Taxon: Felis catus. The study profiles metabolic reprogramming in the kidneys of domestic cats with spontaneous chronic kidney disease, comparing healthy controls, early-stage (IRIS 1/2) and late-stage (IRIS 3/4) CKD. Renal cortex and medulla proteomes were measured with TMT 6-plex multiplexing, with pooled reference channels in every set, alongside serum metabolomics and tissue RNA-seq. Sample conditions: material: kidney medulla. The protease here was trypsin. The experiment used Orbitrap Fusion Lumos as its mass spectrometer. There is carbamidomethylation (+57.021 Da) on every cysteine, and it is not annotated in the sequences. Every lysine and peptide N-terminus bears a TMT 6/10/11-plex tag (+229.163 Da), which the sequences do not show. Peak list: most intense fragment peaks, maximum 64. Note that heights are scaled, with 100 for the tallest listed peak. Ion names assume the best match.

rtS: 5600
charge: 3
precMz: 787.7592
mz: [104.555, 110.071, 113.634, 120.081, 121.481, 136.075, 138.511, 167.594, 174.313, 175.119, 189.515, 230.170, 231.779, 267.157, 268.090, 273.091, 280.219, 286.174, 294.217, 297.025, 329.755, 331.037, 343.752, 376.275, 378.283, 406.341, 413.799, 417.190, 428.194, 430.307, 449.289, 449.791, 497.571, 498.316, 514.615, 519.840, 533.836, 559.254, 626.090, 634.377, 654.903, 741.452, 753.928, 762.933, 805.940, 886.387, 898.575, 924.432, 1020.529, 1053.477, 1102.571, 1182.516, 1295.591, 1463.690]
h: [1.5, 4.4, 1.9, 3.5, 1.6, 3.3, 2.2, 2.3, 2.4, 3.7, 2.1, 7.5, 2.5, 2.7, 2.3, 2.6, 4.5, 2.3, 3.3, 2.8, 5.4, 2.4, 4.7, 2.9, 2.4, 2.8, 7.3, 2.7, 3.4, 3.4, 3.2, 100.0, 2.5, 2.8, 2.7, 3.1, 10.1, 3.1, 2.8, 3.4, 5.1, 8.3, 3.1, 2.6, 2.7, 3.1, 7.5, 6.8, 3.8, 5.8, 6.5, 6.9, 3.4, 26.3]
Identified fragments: 175.12 y1+, 924.43 y7+, 1053.48 y8+, 1182.52 y9+, 1295.59 y10+, 1463.69 y12+, 294.22 b1++, 343.75 b2++, 898.58 b4+, 449.79 b4++, 498.32 b5++, 533.84 b6++, 654.90 b8++, 762.93 b10++, 417.19 y3-NH3+, 753.93 b10-H2O++, 120.08 immonium F, 230.17 intact tag
Proposed sequence: KVPDPALEESFQQMQR
Reliability: near certain, 99%
Precursor error: -0.3 ppm | Share of listed intensity explained: 64% | Taxon: Felis catus | Neutral mass: 2360.256 Da